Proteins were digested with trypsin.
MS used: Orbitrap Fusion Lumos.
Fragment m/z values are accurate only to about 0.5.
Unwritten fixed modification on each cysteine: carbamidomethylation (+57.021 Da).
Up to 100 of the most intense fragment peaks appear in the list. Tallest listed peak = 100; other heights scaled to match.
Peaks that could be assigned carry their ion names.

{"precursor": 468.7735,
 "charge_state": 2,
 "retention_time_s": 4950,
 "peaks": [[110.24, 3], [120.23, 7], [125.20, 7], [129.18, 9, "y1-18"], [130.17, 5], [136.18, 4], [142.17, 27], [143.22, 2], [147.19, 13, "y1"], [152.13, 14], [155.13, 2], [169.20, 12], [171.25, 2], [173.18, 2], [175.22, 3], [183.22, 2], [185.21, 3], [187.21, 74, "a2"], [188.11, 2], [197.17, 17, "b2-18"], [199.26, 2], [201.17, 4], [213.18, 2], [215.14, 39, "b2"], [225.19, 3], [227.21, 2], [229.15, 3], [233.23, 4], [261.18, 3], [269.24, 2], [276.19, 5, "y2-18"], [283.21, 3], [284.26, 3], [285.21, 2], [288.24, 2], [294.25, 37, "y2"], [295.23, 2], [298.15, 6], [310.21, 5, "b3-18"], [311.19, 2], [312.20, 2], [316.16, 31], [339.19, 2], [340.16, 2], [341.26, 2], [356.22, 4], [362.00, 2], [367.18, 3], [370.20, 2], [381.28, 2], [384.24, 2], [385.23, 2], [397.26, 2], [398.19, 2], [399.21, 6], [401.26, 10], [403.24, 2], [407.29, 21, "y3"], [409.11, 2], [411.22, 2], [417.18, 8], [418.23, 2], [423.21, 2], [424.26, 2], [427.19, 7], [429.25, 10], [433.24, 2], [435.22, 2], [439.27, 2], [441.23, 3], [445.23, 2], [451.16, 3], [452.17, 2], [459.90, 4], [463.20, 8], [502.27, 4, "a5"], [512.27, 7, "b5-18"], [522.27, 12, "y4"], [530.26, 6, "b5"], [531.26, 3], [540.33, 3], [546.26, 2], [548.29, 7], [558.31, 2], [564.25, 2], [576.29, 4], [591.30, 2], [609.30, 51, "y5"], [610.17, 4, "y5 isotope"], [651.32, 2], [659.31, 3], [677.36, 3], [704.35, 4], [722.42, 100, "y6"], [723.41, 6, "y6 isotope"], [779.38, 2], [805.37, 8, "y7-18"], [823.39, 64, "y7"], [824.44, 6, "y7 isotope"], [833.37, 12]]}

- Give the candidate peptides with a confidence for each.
  LTLSDLFK (firm)

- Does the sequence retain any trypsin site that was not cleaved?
  None were missed.

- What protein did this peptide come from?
  Putative virion structural protein 17 (SPN3US_0151, G5DEP4), residues 71 to 78.